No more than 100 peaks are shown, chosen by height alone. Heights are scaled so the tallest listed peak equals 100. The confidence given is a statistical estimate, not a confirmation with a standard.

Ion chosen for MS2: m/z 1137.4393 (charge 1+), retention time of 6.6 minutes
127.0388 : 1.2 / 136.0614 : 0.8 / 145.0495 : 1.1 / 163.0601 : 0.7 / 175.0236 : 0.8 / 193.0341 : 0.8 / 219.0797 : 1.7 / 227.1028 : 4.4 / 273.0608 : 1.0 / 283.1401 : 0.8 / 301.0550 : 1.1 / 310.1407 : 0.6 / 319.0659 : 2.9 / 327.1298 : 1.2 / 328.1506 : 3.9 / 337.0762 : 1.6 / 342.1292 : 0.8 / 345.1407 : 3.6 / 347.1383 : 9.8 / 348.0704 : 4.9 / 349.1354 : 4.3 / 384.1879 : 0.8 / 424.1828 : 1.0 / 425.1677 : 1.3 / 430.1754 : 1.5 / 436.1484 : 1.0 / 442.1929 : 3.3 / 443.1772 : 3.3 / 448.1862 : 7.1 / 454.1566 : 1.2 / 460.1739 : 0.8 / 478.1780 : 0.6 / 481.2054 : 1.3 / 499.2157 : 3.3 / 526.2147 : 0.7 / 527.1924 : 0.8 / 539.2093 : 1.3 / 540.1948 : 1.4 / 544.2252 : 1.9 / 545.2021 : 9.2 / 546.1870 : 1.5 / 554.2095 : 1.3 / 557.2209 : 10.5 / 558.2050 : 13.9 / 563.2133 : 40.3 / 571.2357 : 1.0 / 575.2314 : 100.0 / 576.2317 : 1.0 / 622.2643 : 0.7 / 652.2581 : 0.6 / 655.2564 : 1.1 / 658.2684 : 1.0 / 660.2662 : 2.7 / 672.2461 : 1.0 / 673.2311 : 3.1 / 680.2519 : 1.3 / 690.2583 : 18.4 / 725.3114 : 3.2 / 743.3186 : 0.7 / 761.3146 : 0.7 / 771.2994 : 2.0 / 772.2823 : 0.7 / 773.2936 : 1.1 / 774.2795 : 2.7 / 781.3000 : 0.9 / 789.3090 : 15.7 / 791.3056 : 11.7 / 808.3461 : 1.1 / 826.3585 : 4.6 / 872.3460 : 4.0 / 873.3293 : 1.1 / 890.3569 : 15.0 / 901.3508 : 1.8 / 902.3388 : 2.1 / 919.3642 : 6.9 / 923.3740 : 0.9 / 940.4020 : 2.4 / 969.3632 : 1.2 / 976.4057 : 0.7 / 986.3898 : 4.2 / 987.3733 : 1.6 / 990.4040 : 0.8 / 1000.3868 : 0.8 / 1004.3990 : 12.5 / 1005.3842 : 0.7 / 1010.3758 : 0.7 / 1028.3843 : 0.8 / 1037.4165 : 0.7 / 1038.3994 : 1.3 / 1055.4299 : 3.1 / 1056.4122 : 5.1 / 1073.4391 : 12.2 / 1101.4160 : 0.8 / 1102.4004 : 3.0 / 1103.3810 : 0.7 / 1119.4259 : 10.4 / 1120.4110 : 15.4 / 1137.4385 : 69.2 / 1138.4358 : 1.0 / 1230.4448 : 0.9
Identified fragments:
* 219.0797 = b2
* 227.1028 = int(PE)
* 283.1401 = b3-CH4SO
* 310.1407 = int(PET-H2O)
* 327.1298 = int(QTD-H2O)
* 328.1506 = int(PET)
* 342.1292 = int(DPE)
* 345.1407 = int(QTD)
* 347.1383 = b3
* 349.1354 = y3
* 384.1879 = b4-CH4SO
* 442.1929 = int(QTDP)
* 443.1772 = int(TDPE)
* 448.1862 = b4
* 460.1739 = y4-H2O
* 478.1780 = y4
* 499.2157 = b5-CH4SO
* 545.2021 = b5-H2O
* 546.1870 = b5-NH3
* 557.2209 = y5-H2O
* 558.2050 = y5-NH3
* 563.2133 = b5
* 575.2314 = y5
* 576.2317 = y5 isotope
* 660.2662 = b6
* 672.2461 = y6-H2O
* 673.2311 = y6-NH3
* 690.2583 = y6
* 725.3114 = b7-CH4SO
* 761.3146 = a7
* 771.2994 = b7-H2O
* 772.2823 = b7-NH3
* 773.2936 = y7-H2O
* 774.2795 = y7-NH3
* 789.3090 = b7
* 791.3056 = y7
* 826.3585 = b8-CH4SO
* 872.3460 = b8-H2O
* 873.3293 = b8-NH3
* 890.3569 = b8
* 901.3508 = y8-H2O
* 902.3388 = y8-NH3
* 919.3642 = y8
* 940.4020 = b9-CH4SO
* 976.4057 = a9
* 986.3898 = b9-H2O
* 987.3733 = b9-NH3
* 990.4040 = y9
* 1004.3990 = b9
* 1073.4391 = precursor-CH4SO
* 1119.4259 = precursor-H2O
* 1120.4110 = precursor-NH3
* 1137.4385 = precursor
* 1138.4358 = precursor isotope
Proposed sequence: M[Oxidation]AQTDPETND - secure
Modified residues: oxidation on M1; Formula: C43H68N12O22S; Theoretical neutral mass: 1136.4292 Da; Share of listed intensity explained: 88%; Backbone bonds with an ion: 9 of 9; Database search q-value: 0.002

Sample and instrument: Sample from Homo sapiens. Sample conditions: strain: A375; material: melanoma cells; extract: MHC class I immunopeptides (mild acid elution); method: Orbitrap Astral, data dependent acquisition. A protease was not used on the sample before the peptides were measured. The method of fragmentation was HCD.